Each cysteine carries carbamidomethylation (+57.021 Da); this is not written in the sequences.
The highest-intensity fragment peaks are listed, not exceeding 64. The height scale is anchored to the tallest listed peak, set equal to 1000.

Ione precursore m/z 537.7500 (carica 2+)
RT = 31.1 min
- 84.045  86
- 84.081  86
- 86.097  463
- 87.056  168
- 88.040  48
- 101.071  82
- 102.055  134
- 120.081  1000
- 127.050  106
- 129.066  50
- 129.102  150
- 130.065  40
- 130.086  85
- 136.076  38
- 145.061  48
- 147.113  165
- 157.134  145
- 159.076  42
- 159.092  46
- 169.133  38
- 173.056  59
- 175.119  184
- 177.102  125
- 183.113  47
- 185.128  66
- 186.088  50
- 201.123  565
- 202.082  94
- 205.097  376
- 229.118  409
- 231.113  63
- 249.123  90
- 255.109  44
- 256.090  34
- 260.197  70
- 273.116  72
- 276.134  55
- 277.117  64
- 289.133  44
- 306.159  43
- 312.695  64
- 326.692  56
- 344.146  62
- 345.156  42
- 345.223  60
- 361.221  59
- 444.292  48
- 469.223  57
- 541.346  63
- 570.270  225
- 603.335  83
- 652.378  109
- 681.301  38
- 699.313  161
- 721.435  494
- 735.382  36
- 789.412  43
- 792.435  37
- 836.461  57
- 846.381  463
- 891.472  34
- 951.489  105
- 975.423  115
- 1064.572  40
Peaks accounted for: 175.119 = y1 +R; 306.159 = y2 +M; 469.223 = y3 +Y; 570.270 = y4 +T; 699.313 = y5 +E; 846.381 = y6 +F; 975.423 = y7 +E; 229.118 = b2 +VE; 289.133 = y2-NH3; 681.301 = y5-H2O; 201.123 = a2; 249.123 = int(EF-CO); 277.117 = int(EF); 84.045 = imm E-H2O; 102.055 = imm E; 120.081 = imm F; 136.076 = imm Y
Possible peptides: {"VEFETYMR": "99%"}
Modifications: none
Calculated monoisotopic mass: 1073.4852 Da
Intensity explained: 46%
Protein: Uncharacterized protein (MXAN_3776, Q1D5W5)
Protein positions: 133-140
Species: Myxococcus xanthus
Stretches of unproven order: none

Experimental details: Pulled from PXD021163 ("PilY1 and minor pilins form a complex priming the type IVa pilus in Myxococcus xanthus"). The sample analysed here came from Myxococcus xanthus DK 1622. Sample conditions: strain: DK1622 derivative. Proteolysis: trypsin. Spectra from Q Exactive.